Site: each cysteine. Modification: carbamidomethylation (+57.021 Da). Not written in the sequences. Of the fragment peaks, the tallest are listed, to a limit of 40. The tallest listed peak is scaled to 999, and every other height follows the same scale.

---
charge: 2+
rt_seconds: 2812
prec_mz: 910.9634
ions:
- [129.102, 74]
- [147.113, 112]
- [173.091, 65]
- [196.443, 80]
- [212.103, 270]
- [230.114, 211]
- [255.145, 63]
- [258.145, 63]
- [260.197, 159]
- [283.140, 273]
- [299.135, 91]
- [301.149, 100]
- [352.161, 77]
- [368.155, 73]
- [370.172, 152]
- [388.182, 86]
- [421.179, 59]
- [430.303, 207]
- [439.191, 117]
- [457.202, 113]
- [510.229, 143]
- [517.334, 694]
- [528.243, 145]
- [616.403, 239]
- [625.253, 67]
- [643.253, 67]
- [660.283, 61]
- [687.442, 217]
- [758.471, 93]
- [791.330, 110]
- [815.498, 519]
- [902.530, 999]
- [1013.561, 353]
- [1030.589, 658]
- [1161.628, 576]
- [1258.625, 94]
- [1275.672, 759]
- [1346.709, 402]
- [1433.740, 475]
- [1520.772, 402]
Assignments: [(147.113, "y1"), (260.197, "y2"), (430.303, "y4"), (517.334, "y5"), (616.403, "y6"), (687.442, "y7"), (758.471, "y8"), (815.498, "y9"), (902.530, "y10"), (1030.589, "y11"), (1161.628, "y12"), (1275.672, "y13"), (1346.709, "y14"), (1433.740, "y15"), (1520.772, "y16"), (230.114, "b3"), (301.149, "b4"), (388.182, "b5"), (791.330, "b9"), (129.102, "y1-H2O"), (1013.561, "y11-NH3"), (212.103, "b3-H2O"), (283.140, "b4-H2O"), (370.172, "b5-H2O"), (457.202, "b6-H2O"), (528.243, "b7-H2O"), (173.091, "int(AT)"), (258.145, "int(AVS)")]
Peptide candidates:
* GATASSANMQSGAAVSGLLK [confident, 99%]
PTMs: none
Calculated monoisotopic mass: 1819.9098 Da
Error: +1.3 ppm
Cleavages seen: 16 of 19
From protein: WD40 repeat-like protein (SMACR_05993, A0A8S8ZQU4)
Species: Sordaria macrospora
Residues whose order the peaks leave open: G1-T3, G17-L18

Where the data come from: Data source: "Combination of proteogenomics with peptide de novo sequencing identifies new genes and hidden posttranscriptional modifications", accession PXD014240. The sample comes from Sordaria macrospora. Sample details: strain: R19027 (wild type); genotype: wild type; genome: PRJNA391581; material: mycelium; time: 7 days; medium: BMM liquid medium; method: trypsin digestion, pH 8. Digest: trypsin.